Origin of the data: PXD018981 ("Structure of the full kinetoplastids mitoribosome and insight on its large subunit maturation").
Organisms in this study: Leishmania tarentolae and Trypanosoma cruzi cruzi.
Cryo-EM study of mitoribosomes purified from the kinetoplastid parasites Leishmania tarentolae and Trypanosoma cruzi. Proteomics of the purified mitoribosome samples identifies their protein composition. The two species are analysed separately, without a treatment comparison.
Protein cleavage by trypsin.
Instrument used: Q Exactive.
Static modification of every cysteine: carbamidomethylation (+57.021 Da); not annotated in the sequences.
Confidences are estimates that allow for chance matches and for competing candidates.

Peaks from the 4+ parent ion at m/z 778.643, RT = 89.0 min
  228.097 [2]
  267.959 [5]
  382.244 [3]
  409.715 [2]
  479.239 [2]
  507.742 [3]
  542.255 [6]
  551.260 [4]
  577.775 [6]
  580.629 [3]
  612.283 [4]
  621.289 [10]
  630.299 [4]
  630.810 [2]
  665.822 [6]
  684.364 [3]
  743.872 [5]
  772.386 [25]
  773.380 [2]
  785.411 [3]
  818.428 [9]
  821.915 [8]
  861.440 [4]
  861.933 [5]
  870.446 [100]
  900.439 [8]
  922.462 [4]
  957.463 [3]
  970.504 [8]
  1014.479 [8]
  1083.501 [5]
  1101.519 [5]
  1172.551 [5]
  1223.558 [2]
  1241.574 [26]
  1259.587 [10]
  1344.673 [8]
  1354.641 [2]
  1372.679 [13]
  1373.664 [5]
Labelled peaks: y7 (818.428) | y7++ (409.715) | y13++ (665.822) | y15++ +GV (743.872) | y16++ +G (772.386) | y17++ +V (821.915) | y18++ +P (870.446) | y18+++ (580.629) | y20++ +SI (970.504) | b6 (684.364) | b7 +T (785.411) | b8 +D (900.439) | b9 +G (957.463) | b9++ (479.239) | b10 +G (1014.479) | b10++ (507.742) | b11 +S (1101.519) | b11++ (551.260) | b12 +A (1172.551) | b13 +S (1259.587) | b13++ (630.299) | b14 +I (1372.679) | y18-H2O++ (861.440) | y18-NH3++ (861.933) | b11-H2O (1083.501) | b11-H2O++ (542.255) | b12-H2O++ (577.775) | b13-H2O (1241.574) | b13-H2O++ (621.289) | b14-H2O (1354.641) | a14 (1344.673)
Proposed sequence: RPTLSETDGGSASIPVGGVAASPADTSAPMRR, good
Theoretical neutral mass: 3110.5415 Da | Bond coverage: 14 of 31